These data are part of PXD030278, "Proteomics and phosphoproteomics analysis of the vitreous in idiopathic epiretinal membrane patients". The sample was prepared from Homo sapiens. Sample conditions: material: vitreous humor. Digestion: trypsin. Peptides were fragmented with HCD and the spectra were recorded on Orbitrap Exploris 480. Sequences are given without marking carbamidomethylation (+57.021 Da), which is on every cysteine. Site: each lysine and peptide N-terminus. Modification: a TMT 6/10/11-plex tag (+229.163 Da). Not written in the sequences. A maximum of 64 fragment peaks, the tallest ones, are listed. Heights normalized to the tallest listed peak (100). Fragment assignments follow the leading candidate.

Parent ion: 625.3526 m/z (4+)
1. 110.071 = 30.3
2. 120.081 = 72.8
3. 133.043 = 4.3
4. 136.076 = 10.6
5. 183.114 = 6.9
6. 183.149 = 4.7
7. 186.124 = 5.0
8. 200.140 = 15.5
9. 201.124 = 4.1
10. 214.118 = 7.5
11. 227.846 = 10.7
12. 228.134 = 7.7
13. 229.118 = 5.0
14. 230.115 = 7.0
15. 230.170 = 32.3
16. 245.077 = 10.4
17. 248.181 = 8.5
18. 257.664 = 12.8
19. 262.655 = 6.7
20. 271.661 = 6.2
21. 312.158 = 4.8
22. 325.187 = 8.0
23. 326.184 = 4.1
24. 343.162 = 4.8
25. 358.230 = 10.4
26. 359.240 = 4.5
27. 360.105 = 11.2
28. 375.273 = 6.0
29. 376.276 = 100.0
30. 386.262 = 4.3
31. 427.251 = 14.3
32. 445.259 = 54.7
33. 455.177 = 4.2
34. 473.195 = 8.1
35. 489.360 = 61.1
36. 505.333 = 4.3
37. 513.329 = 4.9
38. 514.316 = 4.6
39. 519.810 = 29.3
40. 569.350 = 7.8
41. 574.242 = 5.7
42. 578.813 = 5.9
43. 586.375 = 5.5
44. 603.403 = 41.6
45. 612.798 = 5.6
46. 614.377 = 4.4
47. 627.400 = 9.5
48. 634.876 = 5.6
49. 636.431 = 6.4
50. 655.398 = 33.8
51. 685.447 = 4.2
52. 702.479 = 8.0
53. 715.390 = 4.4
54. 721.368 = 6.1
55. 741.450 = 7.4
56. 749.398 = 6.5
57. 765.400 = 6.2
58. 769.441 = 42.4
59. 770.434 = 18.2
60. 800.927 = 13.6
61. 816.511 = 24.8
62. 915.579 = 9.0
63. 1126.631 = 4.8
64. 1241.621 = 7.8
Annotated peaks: 186.124 (internal VN-CO) | 200.140 (internal IN-CO) | 201.124 (internal ID-CO) | 214.118 (internal VN) | 228.134 (internal IN) | 229.118 (internal ID) | 230.115 (internal TQ) | 230.170 (tag ion) | 245.077 (internal DE) | 325.187 (internal PIN) | 343.162 (internal NID) | 358.230 (b1) | 360.105 (internal DED) | 376.276 (y1) | 427.251 (b2-H2O) | 445.259 (b2) | 489.360 (y2) | 514.316 (a3) | 586.375 (y3-NH3) | 603.403 (y3) | 627.400 (a4) | 655.398 (b4) | 685.447 (y4-NH3) | 741.450 (a5) | 769.441 (b5) | 816.511 (y5) | 915.579 (y6) | 1241.621 (b9)
Possible identities:
* QSPINIDEDLTQVNVNLK [high]
Modifications: only the fixed ones | Chemical formula: C103[13C]8H186N26[15N]2O36 | Monoisotopic mass: 2497.3794 Da | Bond coverage: 10 of 17 | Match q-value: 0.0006 | Source protein: Receptor-type tyrosine-protein phosphatase zeta (PTPRZ1, P23471) | Precursor neutral mass: 2497.381 Da | Order not shown by the fragments: P3-I4, I6-D9, L10-Q12, N14-V15